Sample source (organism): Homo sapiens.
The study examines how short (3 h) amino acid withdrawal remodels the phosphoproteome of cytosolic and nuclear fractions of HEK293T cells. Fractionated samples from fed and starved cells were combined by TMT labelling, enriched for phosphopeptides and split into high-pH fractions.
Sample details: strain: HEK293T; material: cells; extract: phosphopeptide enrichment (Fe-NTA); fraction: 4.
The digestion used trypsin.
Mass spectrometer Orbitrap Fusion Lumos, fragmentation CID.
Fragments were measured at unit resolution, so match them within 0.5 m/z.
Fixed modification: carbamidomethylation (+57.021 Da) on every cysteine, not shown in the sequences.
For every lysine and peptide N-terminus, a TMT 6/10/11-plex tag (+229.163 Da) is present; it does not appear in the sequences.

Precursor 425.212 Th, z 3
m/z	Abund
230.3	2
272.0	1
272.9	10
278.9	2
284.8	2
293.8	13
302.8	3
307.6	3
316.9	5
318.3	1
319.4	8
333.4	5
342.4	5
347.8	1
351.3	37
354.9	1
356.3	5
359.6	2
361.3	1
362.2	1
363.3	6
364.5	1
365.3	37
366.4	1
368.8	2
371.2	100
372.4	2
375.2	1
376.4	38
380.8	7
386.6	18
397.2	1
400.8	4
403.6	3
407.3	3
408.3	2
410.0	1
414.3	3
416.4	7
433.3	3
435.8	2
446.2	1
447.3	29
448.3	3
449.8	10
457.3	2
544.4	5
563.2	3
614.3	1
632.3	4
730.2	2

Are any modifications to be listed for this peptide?
Yes, record oxidation on M3 and phosphorylation on S4.

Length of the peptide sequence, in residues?
7 amino acid residues.

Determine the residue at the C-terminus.
Lysine [K].

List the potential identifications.
EGM(ox)S(ph)PAK - 0.99

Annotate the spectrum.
[(376.4, "y1"), (447.3, "y2"), (544.4, "y3"), (272.9, "y3^2"), (356.3, "y4^2"), (416.4, "b2"), (563.2, "b3"), (414.3, "b5^2"), (307.6, "y4-98^2"), (380.8, "y5-98^2"), (632.3, "b4-98"), (316.9, "b4-98^2"), (365.3, "b5-98^2"), (400.8, "b6-98^2"), (448.3, "y2 13C")]

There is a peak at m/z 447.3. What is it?
The signal at m/z 447.3 corresponds to y2, namely the last 2 residues (AK), charge 1+.

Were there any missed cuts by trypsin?
Zero missed sites.

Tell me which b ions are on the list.
b2, b3 and b5.

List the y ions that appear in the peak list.
y1, y2, y3 and y4.